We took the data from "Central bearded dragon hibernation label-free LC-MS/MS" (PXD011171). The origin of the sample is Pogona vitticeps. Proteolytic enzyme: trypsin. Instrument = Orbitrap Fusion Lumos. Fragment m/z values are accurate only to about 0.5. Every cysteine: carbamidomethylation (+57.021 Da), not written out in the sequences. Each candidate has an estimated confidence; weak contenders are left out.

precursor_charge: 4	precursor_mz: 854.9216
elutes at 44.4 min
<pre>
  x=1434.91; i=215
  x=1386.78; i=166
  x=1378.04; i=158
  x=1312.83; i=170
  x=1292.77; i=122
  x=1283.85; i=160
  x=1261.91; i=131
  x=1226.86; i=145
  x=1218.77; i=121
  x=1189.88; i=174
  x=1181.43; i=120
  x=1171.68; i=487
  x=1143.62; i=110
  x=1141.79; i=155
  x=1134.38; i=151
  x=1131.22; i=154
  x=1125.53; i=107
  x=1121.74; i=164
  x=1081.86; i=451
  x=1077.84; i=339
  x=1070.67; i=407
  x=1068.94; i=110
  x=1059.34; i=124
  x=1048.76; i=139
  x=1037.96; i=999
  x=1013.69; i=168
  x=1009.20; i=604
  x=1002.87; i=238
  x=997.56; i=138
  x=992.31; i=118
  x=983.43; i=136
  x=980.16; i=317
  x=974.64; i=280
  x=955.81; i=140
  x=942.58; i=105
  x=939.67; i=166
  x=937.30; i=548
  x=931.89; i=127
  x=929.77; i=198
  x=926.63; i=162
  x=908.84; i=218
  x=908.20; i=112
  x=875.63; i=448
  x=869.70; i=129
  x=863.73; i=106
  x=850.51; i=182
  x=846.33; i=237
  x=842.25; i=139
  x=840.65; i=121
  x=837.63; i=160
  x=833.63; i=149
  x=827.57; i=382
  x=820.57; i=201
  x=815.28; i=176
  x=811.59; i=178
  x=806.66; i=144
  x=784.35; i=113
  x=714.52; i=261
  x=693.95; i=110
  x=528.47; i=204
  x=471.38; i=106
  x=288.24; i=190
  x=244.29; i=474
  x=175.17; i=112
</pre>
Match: SSMSSQSVTSGHSPAKNDLESKTGSVIADGNIPK
Match probability: 99%
Modifications: none
Formula: C140H234N42O55S
Precursor error: +1.4 ppm
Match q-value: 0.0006
Source protein: LIM domain-binding protein 3 isoform X1 (LDB3, A0A6J0ULN4)
Position in protein: 166-199
Protein's organism: Pogona vitticeps
Order not fixed by the main ion series: S7-T9, S10-G11, H12-S13, P14-K16, L19-E20, S21-K22, A28-D29, N31-I32, P33-K34
Matched peaks: 175.17 is b2; 244.29 is y2; 288.24 is b3-18; 471.38 is y4; 528.47 is y5; 693.95 is y14^2+; 714.52 is y7; 815.28 is y16^2+; 827.57 is y8; 837.63 is b17^2+; 850.51 is p-18^4+; 863.73 is y17-18^2+; 926.63 is y9; 929.77 is y18^2+; 937.30 is y28^3+; 942.58 is b19-18^2+; 980.16 is y29^3+; 1009.20 is y30^3+; 1013.69 is y10; 1037.96 is y31^3+; 1070.67 is y11; 1077.84 is y21^2+; 1081.86 is y32^3+; 1171.68 is y12; 1189.88 is y23^2+; 1261.91 is y25^2+; 1386.78 is y14